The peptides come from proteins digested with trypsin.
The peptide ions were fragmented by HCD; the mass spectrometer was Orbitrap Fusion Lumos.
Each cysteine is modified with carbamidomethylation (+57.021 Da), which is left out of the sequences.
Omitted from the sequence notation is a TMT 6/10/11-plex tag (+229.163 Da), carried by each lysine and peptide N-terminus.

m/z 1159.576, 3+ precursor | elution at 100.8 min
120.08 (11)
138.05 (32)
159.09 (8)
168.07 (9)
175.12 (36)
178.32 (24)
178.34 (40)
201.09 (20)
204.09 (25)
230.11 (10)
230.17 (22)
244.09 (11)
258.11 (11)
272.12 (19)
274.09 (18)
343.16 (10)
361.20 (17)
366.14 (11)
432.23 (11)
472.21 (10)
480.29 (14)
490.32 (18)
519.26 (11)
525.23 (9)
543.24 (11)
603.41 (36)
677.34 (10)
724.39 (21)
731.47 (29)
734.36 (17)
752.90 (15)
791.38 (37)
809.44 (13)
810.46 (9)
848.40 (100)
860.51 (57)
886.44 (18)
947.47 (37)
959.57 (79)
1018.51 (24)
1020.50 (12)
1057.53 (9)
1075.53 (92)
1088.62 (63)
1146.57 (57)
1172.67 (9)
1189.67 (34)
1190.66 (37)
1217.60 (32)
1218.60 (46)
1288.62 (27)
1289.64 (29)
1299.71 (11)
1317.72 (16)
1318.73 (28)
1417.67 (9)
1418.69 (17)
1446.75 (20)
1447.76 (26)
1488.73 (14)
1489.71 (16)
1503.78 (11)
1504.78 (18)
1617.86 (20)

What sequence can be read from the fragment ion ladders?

Converting the precursor at m/z 1159.576 (3+) to neutral mass gives 3475.706 Da.

The y ladder begins at 19.018 (water plus a proton) and is read from the C-terminus:
y1 175.12: +156.10 = R
y2 361.20: +186.08 = W
y3 432.23: +71.03 = A
y4 519.26: +87.03 = S
y6 677.34: +158.08 = a gap that may be A + S, or G + T (this step gives no order)
y7 734.36: +57.02 = G
y8 791.38: +57.02 = G
y9 848.40: +57.02 = G
y10 947.47: +99.07 = V
y11 1018.51: +71.04 = A
y12 1075.53: +57.02 = G
y13 1146.57: +71.04 = A
y14 1217.60: +71.03 = A
y15 1288.62: +71.02 = A
y16 1417.67: +129.05 = E
y17 1488.73: +71.06 = A
Spacing between the final y ion and MH+: 1987.98 = unidentified residues

b ladder as read from the N-terminus, with a proton (1.007) as the base:
b2 490.32: +489.31 = a gap that may be F + L/I, after taking off the terminal +229.16 (this step gives no order)
b3 603.41: +113.09 = L/I
b4 731.47: +128.06 = Q
b5 860.51: +129.04 = E
b6 959.57: +99.06 = V
b7 1088.62: +129.05 = E
b8 1189.67: +101.05 = T
b9 1317.72: +128.05 = Q
b ion 1503.78: +186.06 = a gap that may be W, or A + D, or E + G (this step gives no order)

The complement of y 1488.73 lies 485.21 from b 1503.78: unidentified residues

Result: [gap 489.31]LQEVETQ[gap 186.06][gap 485.21]AEAAAGAVGGG[gap 158.08]SAWR, incomplete where a mass is shown. Any L could be I.

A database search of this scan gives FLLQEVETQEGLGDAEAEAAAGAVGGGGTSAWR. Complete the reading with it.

[TMT6plex]-FL accounts for the 489.31 gap (calc. 489.315).
EG accounts for the 186.06 gap (calc. 186.064).
LGDAE accounts for the 485.21 gap (calc. 485.212).
GT accounts for the 158.08 gap (calc. 158.069).
The peptide's calculated mass is 3475.706 Da.

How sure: firm
Labelled peaks: 120.08 imm(F), 159.09 imm(W), 175.12 y1, 201.09 AE internal, 230.11 TQ internal, 230.17 intact tag, 244.09 GDA internal, 258.11 QE internal, 272.12 AEA internal, 361.20 y2, 432.23 y3, 490.32 b2, 519.26 y4, 603.41 b3, 677.34 y6, 731.47 b4, 734.36 y7, 791.38 y8, 848.40 y9, 860.51 b5, 947.47 y10, 959.57 b6, 1018.51 y11, 1057.53 y12-H2O, 1075.53 y12, 1088.62 b7, 1146.57 y13, 1189.67 b8, 1190.66 b8 isotope, 1217.60 y14, 1218.60 y14 isotope, 1288.62 y15, 1289.64 y15 isotope, 1299.71 b9-H2O, 1317.72 b9, 1417.67 y16, 1488.73 y17, 1503.78 b11, 1504.78 b11 isotope